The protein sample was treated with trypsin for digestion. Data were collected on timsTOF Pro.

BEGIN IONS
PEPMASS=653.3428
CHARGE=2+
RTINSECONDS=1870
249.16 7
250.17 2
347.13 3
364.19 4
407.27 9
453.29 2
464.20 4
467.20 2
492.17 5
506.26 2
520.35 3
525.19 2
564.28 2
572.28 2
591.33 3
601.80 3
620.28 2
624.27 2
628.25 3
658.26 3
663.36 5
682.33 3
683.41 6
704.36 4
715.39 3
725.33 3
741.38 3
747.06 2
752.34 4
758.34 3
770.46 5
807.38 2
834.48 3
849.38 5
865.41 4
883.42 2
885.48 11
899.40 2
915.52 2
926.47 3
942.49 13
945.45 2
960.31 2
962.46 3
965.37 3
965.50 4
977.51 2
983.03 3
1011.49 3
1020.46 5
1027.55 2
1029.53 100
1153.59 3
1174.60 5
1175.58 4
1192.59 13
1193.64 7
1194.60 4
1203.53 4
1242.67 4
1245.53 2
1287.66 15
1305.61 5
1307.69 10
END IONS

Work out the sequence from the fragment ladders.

Taking the precursor at m/z 653.3428 with its charge of 2+, we get a neutral mass of 1304.671 Da.

y-ion ladder, read starting at the C-terminus, from H2O plus a proton (19.018):
y? 407.27: +388.25 = a gap (residues unknown)
y? 520.35: +113.08 = L/I
y? 683.41: +163.06 = Y
y? 770.46: +87.05 = S
y? 885.48: +115.02 = D
y? 942.49: +57.01 = G
y? 1029.53: +87.04 = S
y? 1192.59: +163.06 = Y
The last y ion falls 113.09 short of MH+, which corresponds to L/I

What the steps support is LYSGDSYL<gap 388.25>; they leave the rest open. I and L are not distinguished.

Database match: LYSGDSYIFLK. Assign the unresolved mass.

- FLK: calculated 388.247, observed 388.25
Total: 1304.665 Da calculated, 1304.671 Da from the precursor.

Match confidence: very strong, 99%
What each peak is:
* 249.16 = a2
* 364.19 = b3
* 407.27 = y3
* 506.26 = y9-H2O^2
* 520.35 = y4
* 683.41 = y5
* 770.46 = y6
* 885.48 = y7
* 942.49 = y8
* 1029.53 = y9
* 1174.60 = y10-H2O
* 1175.58 = y10-NH3
* 1192.59 = y10